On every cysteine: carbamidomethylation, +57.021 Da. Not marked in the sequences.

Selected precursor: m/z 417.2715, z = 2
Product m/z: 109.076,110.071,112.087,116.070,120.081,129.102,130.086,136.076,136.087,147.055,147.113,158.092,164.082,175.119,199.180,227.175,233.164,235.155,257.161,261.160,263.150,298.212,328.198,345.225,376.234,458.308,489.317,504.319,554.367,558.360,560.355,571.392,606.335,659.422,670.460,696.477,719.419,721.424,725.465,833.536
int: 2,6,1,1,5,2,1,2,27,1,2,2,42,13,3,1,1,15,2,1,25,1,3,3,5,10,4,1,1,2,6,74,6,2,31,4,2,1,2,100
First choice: (+26)-HVLLAVR [likely, 80%]
Peaks accounted for:
- immonium H, 110.07
- immonium R-17, 112.09
- a1, 136.09
- y1-17, 158.09
- b1, 164.08
- y1, 175.12
- LL-28 internal, 199.18
- LL internal, 227.18
- a2, 235.16
- y2-17, 257.16
- b2, 263.15
- LLA internal, 298.21
- y3-17, 328.20
- y3, 345.23
- b3, 376.23
- y4, 458.31
- b4, 489.32
- y5-17, 554.37
- b5, 560.36
- y5, 571.39
- b6, 659.42
- y6, 670.46
- precursor, 833.54

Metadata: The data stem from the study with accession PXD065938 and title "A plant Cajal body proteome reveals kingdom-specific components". Sample species: Nicotiana benthamiana. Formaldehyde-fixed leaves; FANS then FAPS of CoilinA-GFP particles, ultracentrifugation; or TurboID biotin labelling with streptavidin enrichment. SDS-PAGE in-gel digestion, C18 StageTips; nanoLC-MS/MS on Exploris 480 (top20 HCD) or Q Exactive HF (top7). Recorded for this sample: material: leaf nuclear fractions and isolated Cajal bodies; extract: fluorescence-activated sorted nuclei and particles, crosslink reversed; method: label-free, Orbitrap Exploris 480, top20 HCD; pooled peak list. The protease here was trypsin. Fragments with a clear isotope pattern were recalculated as singly charged ions.